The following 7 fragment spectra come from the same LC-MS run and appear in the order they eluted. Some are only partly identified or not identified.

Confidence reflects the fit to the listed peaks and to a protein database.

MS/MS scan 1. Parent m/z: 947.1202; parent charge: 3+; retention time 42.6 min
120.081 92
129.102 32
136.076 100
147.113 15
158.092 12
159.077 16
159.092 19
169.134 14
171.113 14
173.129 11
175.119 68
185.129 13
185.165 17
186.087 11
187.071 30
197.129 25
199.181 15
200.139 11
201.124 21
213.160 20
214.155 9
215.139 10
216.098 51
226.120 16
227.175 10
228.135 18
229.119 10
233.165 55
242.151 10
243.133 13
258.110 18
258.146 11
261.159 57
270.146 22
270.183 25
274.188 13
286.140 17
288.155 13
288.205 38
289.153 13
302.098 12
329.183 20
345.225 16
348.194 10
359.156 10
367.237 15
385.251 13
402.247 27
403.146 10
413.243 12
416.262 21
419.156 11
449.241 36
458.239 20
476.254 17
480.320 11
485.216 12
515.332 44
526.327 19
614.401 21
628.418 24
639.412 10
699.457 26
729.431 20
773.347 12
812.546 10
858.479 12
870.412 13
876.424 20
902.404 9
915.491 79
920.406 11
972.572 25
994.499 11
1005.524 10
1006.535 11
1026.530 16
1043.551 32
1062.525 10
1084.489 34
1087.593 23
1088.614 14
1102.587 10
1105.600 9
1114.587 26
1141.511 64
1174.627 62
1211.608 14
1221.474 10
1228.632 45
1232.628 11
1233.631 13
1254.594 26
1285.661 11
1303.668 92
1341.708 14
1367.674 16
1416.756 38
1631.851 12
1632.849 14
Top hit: DAGNGEDLFNGEYLINAQGEDVVAGIR picked at isotope +3 (80%) / DAGNGEDLFN(+0.98)GEYLINAQGEDVVAGIR picked at isotope +2 (15%)
Neutral mass: 2838.339 Da (M+3 peak)
Fragment assignments (top candidate): 120.08 -> immonium F | 136.08 -> immonium Y | 158.09 -> y1-NH3+ | 159.08 -> a2+ | 175.12 -> y1+ | 187.07 -> b2+ | 216.10 -> a3+ | 228.14 -> internal VAG | 242.15 -> internal AGI | 270.18 -> internal VVA | 288.21 -> y2+ | 302.10 -> internal GED | 345.23 -> y3+ | 416.26 -> y4+ | 449.24 -> y9-H2O++ | 515.33 -> y5+ | 614.40 -> y6+ | 729.43 -> y7+ | 858.48 -> y8+ | 915.49 -> y9+ | 1026.53 -> y10-NH3+ | 1043.55 -> y10+ | 1114.59 -> y11+ | 1211.61 -> y22++ | 1228.63 -> y12+ | 1341.71 -> y13+

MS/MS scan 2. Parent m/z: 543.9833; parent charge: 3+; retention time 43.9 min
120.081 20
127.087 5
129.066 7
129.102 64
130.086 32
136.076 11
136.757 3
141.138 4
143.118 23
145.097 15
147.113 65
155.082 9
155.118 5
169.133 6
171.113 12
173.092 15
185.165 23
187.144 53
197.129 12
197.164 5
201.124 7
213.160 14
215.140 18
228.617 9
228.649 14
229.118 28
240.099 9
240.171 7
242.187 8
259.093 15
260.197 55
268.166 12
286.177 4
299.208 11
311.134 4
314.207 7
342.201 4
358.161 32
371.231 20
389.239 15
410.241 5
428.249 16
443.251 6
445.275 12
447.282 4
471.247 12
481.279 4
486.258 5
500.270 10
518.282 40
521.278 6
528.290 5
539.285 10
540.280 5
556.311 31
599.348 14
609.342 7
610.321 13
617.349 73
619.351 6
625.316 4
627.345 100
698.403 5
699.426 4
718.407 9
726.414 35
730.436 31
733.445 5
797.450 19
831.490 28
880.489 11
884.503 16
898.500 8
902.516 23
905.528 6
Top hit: KGIEQAVATLVEEIK picked at isotope +2 (99%)
Calculated mass: 1626.9192 Da | Neutral mass: 1628.928 Da (M+2 peak) | Order taken from the database: K1-I3
Fragment assignments: 129.10 -> y1-H2O+ | 130.09 -> y1-NH3+ | 143.12 -> internal GI-CO | 145.10 -> internal AT-CO | 147.11 -> y1+ | 155.08 -> internal AT-H2O | 171.11 -> internal GI | 173.09 -> internal AT | 185.17 -> internal LV-CO | 187.14 -> internal TL-CO | 197.13 -> internal TL-H2O | 201.12 -> internal VE-CO | 213.16 -> internal LV | 215.14 -> internal TL | 229.12 -> internal VE | 242.19 -> y2-H2O+ | 259.09 -> internal EE | 260.20 -> y2+ | 268.17 -> internal ATL-H2O | 286.18 -> internal ATL | 299.21 -> b3+ | 314.21 -> internal TLV | 342.20 -> internal LVE | 358.16 -> internal VEE | 371.23 -> y3-H2O+ | 389.24 -> y3+ | 410.24 -> b4-H2O+ | 428.25 -> b4+ | 443.25 -> y8-NH3++ | 471.25 -> internal LVEE | 500.27 -> y4-H2O+ | 518.28 -> y4+ | 539.29 -> b5-NH3+ | 556.31 -> b5+ | 599.35 -> a6+ | 609.34 -> b6-H2O+ | 610.32 -> b6-NH3+ | 617.35 -> y5+ | 627.35 -> b6+ | 726.41 -> b7+ | 730.44 -> y6+ | 797.45 -> b8+ | 831.49 -> y7+ | 880.49 -> b9-H2O+ | 884.50 -> y8-H2O+ | 898.50 -> b9+ | 902.52 -> y8+

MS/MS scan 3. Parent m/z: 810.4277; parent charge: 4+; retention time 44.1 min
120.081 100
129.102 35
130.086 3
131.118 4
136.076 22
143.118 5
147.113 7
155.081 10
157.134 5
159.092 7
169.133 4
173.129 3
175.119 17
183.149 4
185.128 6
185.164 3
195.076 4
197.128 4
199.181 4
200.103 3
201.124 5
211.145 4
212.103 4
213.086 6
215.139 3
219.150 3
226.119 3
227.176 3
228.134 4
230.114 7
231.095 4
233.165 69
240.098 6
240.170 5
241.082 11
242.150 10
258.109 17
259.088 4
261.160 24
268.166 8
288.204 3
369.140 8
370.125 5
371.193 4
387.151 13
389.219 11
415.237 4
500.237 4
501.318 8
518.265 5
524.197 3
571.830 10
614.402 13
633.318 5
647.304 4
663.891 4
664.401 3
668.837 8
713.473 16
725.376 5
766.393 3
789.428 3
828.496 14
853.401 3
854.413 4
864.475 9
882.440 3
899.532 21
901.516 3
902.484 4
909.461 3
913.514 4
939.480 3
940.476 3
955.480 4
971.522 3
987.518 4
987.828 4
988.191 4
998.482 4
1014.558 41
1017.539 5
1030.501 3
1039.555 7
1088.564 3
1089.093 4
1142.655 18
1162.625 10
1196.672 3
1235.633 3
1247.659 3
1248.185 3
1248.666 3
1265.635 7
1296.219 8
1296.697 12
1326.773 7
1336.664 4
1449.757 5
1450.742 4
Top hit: FLQEEPGIFVHDRVEDAIKDADVINVLR picked at isotope +1 (99%)
Calculated mass: 3236.6830 Da | Neutral mass: 3237.682 Da (M+1 peak) | Order taken from the database: F1-L2, P6-I8, H11-D12, R13-D16, A17-I18, N25-V26
Fragment assignments: 120.08 -> immonium F | 155.08 -> internal PG | 157.13 -> internal AI-CO | 175.12 -> y1+ | 185.13 -> internal AI | 228.13 -> internal IN | 230.11 -> internal QE-CO | 233.17 -> a2+ | 240.10 -> internal QE-H2O | 242.15 -> internal LQ | 258.11 -> internal QE | 261.16 -> b2+ | 268.17 -> internal PGI | 288.20 -> y2+ | 369.14 -> internal QEE-H2O | 371.19 -> internal LQE | 387.15 -> internal QEE | 389.22 -> b3+ | 415.24 -> internal PGIF | 500.24 -> internal LQEE | 501.32 -> y4+ | 518.27 -> b4+ | 571.83 -> y10++ | 614.40 -> y5+ | 647.30 -> b5+ | 663.89 -> y12++ | 713.47 -> y6+ | 828.50 -> y7+ | 864.48 -> y23+++ | 899.53 -> y8+ | 913.51 -> y16++ | 1014.56 -> y9+ | 1039.56 -> y18++ | 1089.09 -> y19++ | 1142.66 -> y10+ | 1162.63 -> y20++ | 1326.77 -> y12+

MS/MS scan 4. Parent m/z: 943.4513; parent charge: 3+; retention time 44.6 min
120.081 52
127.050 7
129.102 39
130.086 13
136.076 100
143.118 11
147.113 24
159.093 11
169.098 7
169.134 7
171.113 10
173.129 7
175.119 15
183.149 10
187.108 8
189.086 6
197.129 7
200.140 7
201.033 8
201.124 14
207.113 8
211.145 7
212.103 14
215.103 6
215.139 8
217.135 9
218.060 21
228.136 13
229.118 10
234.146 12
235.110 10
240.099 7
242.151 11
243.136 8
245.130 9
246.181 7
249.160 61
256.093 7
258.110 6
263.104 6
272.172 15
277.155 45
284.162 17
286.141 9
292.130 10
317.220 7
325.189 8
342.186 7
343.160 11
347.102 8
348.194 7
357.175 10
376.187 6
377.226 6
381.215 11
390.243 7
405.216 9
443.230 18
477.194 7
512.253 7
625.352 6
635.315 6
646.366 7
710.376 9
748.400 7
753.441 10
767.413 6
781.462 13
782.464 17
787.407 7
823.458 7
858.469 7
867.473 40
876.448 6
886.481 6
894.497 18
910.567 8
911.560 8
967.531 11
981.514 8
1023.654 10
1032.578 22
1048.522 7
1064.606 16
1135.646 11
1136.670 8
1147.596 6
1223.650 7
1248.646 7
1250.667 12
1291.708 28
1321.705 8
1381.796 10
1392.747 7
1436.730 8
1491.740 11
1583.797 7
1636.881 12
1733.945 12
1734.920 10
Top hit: GC(+57.02)EQNDLNYPPFTPNIVDKLMFSK picked at isotope +1 (85%) / GC(+57.02)EQN(+0.98)DLNYPPFTPNIVDKLMFSK (5%) / GC(+57.02)EQNDLN(+0.98)YPPFTPNIVDKLMFSK (5%)
Calculated mass: 2826.3357 Da | Species: Gallus gallus | Neutral mass: 2827.332 Da (M+1 peak) | Order taken from the database: G1-C2, Q4-Y9, P11-F12, P14-I16, V17-D18, K19-L20
Fragment assignments (top candidate): 120.08 -> immonium F | 129.10 -> y1-H2O+ | 130.09 -> y1-NH3+ | 136.08 -> immonium Y | 147.11 -> y1+ | 218.06 -> b2+ | 234.15 -> y2+ | 325.19 -> internal PNI | 343.16 -> internal NDL | 347.10 -> b3+ | 377.23 -> y6++ | 381.22 -> y3+ | 443.23 -> internal PPFT | 512.25 -> y4+ | 646.37 -> y11++ | 753.44 -> y6+ | 858.47 -> y15-H2O++ | 867.47 -> y15++ | 967.53 -> y8+ | 1291.71 -> y11+ | 1392.75 -> y12+ | 1636.88 -> y14+ | 1733.95 -> y15+

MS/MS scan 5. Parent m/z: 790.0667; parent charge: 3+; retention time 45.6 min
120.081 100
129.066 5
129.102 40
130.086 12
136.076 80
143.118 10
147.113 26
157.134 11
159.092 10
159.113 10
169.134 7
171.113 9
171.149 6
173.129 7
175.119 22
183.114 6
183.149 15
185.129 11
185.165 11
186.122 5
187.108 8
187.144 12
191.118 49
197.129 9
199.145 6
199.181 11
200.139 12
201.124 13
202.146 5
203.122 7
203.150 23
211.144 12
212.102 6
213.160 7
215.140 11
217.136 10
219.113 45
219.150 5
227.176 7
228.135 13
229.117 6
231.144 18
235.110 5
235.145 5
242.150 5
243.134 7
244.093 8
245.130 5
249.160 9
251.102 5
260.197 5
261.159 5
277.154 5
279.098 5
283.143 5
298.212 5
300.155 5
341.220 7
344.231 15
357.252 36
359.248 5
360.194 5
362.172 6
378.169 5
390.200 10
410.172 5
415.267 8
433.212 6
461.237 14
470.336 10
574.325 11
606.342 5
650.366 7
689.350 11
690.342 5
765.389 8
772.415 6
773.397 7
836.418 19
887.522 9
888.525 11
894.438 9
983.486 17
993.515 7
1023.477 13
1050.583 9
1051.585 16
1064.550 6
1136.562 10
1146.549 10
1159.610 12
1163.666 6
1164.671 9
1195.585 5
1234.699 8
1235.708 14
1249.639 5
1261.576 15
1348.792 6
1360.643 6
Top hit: SVNESLNNLFIIEEDYQALR picked at isotope +1 (90%)
Calculated mass: 2366.1754 Da | Neutral mass: 2367.178 Da (M+1 peak) | Order taken from the database: S1-V2, N3-F10, Y16-L19
Fragment assignments: 120.08 -> immonium F | 136.08 -> immonium Y | 159.11 -> a2+ | 175.12 -> y1+ | 187.11 -> b2+ | 283.14 -> b3-H2O+ | 650.37 -> y5+ | 690.34 -> y11-NH3++ | 765.39 -> y6+ | 894.44 -> y7+ | 1023.48 -> y8+ | 1136.56 -> y9+ | 1249.64 -> y10+

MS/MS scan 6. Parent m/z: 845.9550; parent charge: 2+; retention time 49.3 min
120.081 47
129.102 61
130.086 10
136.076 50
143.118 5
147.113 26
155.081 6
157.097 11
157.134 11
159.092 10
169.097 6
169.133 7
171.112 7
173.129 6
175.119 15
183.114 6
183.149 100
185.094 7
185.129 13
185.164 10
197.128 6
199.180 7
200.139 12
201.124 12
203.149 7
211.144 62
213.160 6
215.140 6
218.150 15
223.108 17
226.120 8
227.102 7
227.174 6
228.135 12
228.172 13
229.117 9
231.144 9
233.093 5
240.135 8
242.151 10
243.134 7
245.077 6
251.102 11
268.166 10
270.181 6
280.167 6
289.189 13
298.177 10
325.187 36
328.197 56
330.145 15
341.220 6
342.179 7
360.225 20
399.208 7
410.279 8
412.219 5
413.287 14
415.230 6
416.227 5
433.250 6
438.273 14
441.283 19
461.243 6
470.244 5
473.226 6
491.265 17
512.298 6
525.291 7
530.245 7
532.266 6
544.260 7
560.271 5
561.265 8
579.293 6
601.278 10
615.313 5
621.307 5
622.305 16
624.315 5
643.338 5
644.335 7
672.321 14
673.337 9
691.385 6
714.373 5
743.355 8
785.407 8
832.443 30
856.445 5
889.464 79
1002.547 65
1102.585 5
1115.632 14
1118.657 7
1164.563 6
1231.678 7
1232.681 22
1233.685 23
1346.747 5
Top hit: YSPLN(+0.98)ILGPIMMAAAK (50%) / YSPLNILGPIMMAAAK picked at isotope +1 (40%)
Neutral mass: 1689.895 Da
Fragment assignments (top candidate): 129.10 -> y1-H2O+ | 130.09 -> y1-NH3+ | 136.08 -> immonium Y | 147.11 -> y1+ | 200.14 -> y2-H2O+ | 201.12 -> y2-NH3+ | 218.15 -> y2+ | 223.11 -> a2+ | 233.09 -> b2-H2O+ | 251.10 -> b2+ | 268.17 -> internal LGP | 280.17 -> internal SPL-H2O | 289.19 -> y3+ | 298.18 -> internal SPL | 330.15 -> b3-H2O+ | 360.23 -> y4+ | 399.21 -> internal GPIM | 461.24 -> b4+ | 473.23 -> internal PIMM | 491.27 -> y5+ | 544.26 -> internal PIMMA | 622.31 -> y6+ | 672.32 -> b6-NH3+ | 785.41 -> b7-NH3+ | 832.44 -> y8+ | 889.46 -> y9+ | 1002.55 -> y10+ | 1115.63 -> y11+

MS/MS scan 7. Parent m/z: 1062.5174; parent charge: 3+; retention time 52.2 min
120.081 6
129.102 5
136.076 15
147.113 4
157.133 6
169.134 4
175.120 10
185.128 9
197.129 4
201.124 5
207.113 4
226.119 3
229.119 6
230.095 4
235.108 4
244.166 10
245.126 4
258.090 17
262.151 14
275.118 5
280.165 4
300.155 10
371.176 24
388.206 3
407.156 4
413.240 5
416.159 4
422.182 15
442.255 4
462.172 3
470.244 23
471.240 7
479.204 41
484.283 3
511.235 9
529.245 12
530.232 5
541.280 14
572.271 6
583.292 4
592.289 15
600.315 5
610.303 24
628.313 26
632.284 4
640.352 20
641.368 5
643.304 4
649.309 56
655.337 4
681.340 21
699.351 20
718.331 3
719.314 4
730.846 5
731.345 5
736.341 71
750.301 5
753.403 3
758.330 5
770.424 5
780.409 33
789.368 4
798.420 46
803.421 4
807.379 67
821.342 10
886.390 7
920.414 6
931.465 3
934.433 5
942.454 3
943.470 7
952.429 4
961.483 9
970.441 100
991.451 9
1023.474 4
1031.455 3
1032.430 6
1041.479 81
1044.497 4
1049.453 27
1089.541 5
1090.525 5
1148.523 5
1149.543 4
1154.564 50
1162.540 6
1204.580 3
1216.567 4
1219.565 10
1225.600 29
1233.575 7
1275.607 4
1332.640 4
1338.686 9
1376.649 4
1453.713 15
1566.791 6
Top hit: GTPC(+57.02)LVAVYQDATGNALDLALAYASGLGC(+57.02)SR picked at isotope +1 (95%) / GTPC(+57.02)LVAVYQDATGN(+0.98)ALDLALAYASGLGC(+57.02)SR (5%)
Calculated mass: 3183.5329 Da | Neutral mass: 3184.530 Da (M+1 peak) | Order taken from the database: G1-C4, D11-A12, G14-A16
Fragment assignments (top candidate): 136.08 -> immonium Y | 157.13 -> internal AL-CO | 175.12 -> y1+ | 185.13 -> internal AL | 201.12 -> internal LD-CO | 207.11 -> internal AY-CO | 229.12 -> internal LD | 230.10 -> internal PC(+57.02)-CO | 235.11 -> internal AY | 245.13 -> y2-NH3+ | 258.09 -> internal PC(+57.02) | 262.15 -> y2+ | 300.16 -> internal ALD | 371.18 -> internal PC(+57.02)L | 407.16 -> internal YQD | 413.24 -> internal ALDL | 416.16 -> b4+ | 422.18 -> y3+ | 470.24 -> internal PC(+57.02)LV | 479.20 -> y4+ | 511.24 -> b5-H2O+ | 529.25 -> b5+ | 541.28 -> internal PC(+57.02)LVA | 592.29 -> y5+ | 600.32 -> a6+ | 610.30 -> b6-H2O+ | 628.31 -> b6+ | 632.28 -> y6-NH3+ | 640.35 -> internal PC(+57.02)LVAV | 649.31 -> y6+ | 681.34 -> b7-H2O+ | 699.35 -> b7+ | 718.33 -> y7-H2O+ | 719.31 -> y7-NH3+ | 736.34 -> y7+ | 770.42 -> a8+ | 780.41 -> b8-H2O+ | 789.37 -> y8-H2O+ | 798.42 -> b8+ | 807.38 -> y8+ | 943.47 -> b9-H2O+ | 952.43 -> y9-H2O+ | 961.48 -> b9+ | 970.44 -> y9+ | 1023.47 -> y10-H2O+ | 1041.48 -> y10+ | 1089.54 -> b10+ | 1154.56 -> y11+ | 1225.60 -> y12+ | 1275.61 -> b12+ | 1338.69 -> y13+ | 1376.65 -> b13+ | 1453.71 -> y14+ | 1566.79 -> y15+

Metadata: Digested with trypsin. Mass spectrometer: Q Exactive HF. Fragmentation method: HCD.